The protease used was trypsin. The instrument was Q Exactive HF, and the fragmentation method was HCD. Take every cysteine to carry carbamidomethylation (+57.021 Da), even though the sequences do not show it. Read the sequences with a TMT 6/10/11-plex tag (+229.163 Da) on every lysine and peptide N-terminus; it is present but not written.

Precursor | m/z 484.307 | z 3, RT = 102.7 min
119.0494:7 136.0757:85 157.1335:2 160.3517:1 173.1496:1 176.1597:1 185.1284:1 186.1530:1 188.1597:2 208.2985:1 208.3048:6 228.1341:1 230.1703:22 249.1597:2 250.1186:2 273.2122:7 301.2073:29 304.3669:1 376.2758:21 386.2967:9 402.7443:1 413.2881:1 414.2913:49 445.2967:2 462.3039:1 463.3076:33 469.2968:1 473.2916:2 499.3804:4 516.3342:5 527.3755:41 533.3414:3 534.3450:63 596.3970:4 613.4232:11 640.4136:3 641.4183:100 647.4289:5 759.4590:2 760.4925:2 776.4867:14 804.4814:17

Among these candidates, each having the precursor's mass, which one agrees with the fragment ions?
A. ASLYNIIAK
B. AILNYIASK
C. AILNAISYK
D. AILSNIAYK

Choice B (AILNYIASK).

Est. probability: 99%
Identified fragments:
* 136.08 = Y immonium
* 157.13 = int(IA-CO)
* 185.13 = int(IA)
* 228.13 = int(LN)
* 230.17 = whole tag
* 273.21 = a1
* 301.21 = b1
* 376.28 = y1
* 386.30 = a2
* 414.29 = b2
* 445.30 = y2-H2O
* 463.31 = y2
* 499.38 = a3
* 516.33 = y3-H2O
* 527.38 = b3
* 534.35 = y3
* 613.42 = a4
* 641.42 = b4
* 647.43 = y4
* 776.49 = a5
* 804.48 = b5